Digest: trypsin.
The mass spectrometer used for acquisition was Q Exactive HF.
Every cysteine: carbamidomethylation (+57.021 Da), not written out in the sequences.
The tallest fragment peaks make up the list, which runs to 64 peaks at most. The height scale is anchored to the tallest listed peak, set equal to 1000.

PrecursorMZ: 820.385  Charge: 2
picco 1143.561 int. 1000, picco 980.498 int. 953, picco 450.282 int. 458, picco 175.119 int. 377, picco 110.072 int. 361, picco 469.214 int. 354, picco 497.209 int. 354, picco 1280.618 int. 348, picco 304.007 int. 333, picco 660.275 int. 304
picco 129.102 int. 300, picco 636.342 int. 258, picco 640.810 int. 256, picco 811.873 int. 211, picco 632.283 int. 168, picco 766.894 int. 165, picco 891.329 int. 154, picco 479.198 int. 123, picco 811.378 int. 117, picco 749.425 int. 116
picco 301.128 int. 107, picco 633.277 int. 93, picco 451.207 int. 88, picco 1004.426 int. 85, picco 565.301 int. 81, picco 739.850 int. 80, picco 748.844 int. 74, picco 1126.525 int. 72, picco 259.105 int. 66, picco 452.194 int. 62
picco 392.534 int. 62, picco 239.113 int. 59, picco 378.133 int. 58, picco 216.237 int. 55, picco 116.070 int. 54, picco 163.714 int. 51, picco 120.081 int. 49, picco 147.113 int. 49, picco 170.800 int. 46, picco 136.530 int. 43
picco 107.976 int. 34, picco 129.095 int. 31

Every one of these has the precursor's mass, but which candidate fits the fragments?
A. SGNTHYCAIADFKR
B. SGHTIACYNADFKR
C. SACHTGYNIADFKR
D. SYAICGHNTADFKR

Choose A, SGNTHYCAIADFKR.

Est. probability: 0.99
Ion assignments: imm H = 110.072 | imm F = 120.081 | y1 = 175.119 | TH internal = 239.113 | b3 = 259.105 | HY internal = 301.128 | y3 = 450.282 | a5 = 469.214 | b5-18 = 479.198 | b5 = 497.209 | y4 = 565.301 | y5 = 636.342 | y10^2 = 640.810 | b6 = 660.275 | y12-17^2 = 739.850 | y6 = 749.425 | parent-18^2 = 811.378 | parent-17^2 = 811.873 | b8 = 891.329 | y8 = 980.498 | b9 = 1004.426 | y9-17 = 1126.525 | y9 = 1143.561 | y10 = 1280.618